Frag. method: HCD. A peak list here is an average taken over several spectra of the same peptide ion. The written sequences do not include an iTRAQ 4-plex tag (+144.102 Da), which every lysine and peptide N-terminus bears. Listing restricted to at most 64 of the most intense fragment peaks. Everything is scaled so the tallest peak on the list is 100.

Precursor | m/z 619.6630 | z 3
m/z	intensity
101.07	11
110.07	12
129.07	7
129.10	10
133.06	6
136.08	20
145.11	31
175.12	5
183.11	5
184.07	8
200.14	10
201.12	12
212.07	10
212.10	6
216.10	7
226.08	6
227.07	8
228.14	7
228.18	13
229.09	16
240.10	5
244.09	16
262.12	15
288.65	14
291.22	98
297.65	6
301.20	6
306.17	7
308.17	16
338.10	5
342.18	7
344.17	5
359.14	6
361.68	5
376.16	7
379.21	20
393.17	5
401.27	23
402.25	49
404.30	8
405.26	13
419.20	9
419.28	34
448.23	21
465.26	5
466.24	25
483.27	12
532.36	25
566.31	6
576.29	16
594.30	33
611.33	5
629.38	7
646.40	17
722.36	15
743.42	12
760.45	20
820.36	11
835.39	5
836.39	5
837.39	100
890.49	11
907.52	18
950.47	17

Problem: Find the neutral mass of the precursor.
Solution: 1855.967 Da, which is the difference m/z − 1.00728 multiplied by 3.

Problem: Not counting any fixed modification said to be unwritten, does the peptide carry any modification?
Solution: Modifications to report: none.

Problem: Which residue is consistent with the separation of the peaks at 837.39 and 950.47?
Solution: The observed gap, 113.08, agrees with the residue mass of leucine or isoleucine (L/I), 113.08.

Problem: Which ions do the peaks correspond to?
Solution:
291.22 → y1 +K
419.28 → y2 +Q
532.36 → y3 +L
646.40 → y4 +N
760.45 → y5 +N
907.52 → y6 +F
308.17 → b1 +Y
379.21 → b2 +A
466.24 → b3 +S
594.30 → b4 +Q
722.36 → b5 +Q
837.39 → b6 +D
950.47 → b7 +I
401.27 → y2-H2O
402.25 → y2-NH3
629.38 → y4-NH3
743.42 → y5-NH3
890.49 → y6-NH3
448.23 → b3-H2O
576.29 → b4-H2O
820.36 → b6-NH3
566.31 → a4
200.14 → internal NL-CO
216.10 → internal SQ
228.14 → internal NL
229.09 → internal NN
244.09 → internal QD
262.12 → internal FN
342.18 → internal NNL
376.16 → internal FNN
101.07 → imm(Q)
136.08 → imm(Y)
145.11 → intact tag

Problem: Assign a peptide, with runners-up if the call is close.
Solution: YASQQDIFNNLQK (confident)